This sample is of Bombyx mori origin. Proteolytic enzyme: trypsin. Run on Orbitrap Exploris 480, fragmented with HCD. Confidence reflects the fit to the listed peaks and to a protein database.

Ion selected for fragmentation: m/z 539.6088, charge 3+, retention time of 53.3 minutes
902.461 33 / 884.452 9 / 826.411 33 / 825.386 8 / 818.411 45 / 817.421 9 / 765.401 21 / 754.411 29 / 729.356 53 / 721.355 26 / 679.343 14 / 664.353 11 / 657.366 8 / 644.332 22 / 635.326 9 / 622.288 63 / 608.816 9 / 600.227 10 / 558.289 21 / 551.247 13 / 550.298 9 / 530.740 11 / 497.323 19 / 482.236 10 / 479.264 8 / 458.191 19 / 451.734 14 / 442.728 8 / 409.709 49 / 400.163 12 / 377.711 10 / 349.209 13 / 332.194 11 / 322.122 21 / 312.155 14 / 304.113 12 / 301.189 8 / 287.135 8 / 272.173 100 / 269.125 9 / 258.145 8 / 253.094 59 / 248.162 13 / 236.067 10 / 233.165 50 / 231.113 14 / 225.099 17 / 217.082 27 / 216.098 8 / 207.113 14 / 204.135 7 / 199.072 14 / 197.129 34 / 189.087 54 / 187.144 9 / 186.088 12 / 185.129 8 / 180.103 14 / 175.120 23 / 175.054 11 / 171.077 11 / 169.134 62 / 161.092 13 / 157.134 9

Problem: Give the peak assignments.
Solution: y2 (248.16), y3 (349.21), y6 (664.35), y7 (765.40), y8 (902.46), y8++ (451.73), y11++ (608.82), y12++ (644.33), b2 (217.08), y8-H2O (884.45), y8-H2O++ (442.73), y12-H2O++ (635.33), b2-H2O (199.07), b3-H2O (312.16), a2 (189.09), int. ANT-H2O (269.13), int. ANT (287.14)

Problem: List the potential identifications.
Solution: DTLANTVHTTVDTTK
P(correct): 99%
Further peaks fit a co-eluting peptide: DHFEAFGQK (2+), giving b2 (253.09), y3 (332.19), b3 (400.16), y4 (479.26), y5 (550.30), y6 (679.34), y7 (826.41)